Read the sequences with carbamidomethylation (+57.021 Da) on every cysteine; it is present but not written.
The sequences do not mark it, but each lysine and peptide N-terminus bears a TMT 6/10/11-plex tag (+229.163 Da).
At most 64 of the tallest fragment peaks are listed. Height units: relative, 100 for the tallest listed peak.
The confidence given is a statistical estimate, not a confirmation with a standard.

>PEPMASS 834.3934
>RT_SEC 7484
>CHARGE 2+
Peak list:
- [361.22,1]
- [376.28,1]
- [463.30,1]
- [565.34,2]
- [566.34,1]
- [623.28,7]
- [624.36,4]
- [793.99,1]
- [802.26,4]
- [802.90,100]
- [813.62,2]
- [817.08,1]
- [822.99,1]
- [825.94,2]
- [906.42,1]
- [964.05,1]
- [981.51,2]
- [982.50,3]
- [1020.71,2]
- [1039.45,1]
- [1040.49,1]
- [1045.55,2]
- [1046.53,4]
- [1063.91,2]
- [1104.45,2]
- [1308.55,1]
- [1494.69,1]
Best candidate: MFDM(ox)GFEYQVR (probable, 90%)
Molecular formula: C72[13C]4H111N16[15N]O21S2; Calculated monoisotopic mass: 1666.7686 Da; Bond coverage: 2 of 10; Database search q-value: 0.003; From protein: ATP-dependent RNA helicase DDX42 (DDX42, Q86XP3); Location: 412-422; Taxon: Homo sapiens; Order not fixed by the main ion series: M1-D3, M4-E7, Y8-R11
Matched peaks: 565.34 = y4; 623.28 = b3; 624.36 = b3 M+1

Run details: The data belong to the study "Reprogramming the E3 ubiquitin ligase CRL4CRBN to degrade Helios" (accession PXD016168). Sample from Homo sapiens. Sample details: run type: fraction series; strain: Jurkat; material: cells; health: T-cell acute lymphoblastic leukemia cell line; time: 4 hours; tmt channels: vehicle (DMSO) x3, ALV1 1 µM, ALV2 1 µM; fraction: 7. Protease used: trypsin. Peptides were fragmented with CID and the spectra were recorded on Orbitrap Fusion Lumos. Fragment tolerance: 0.5 m/z.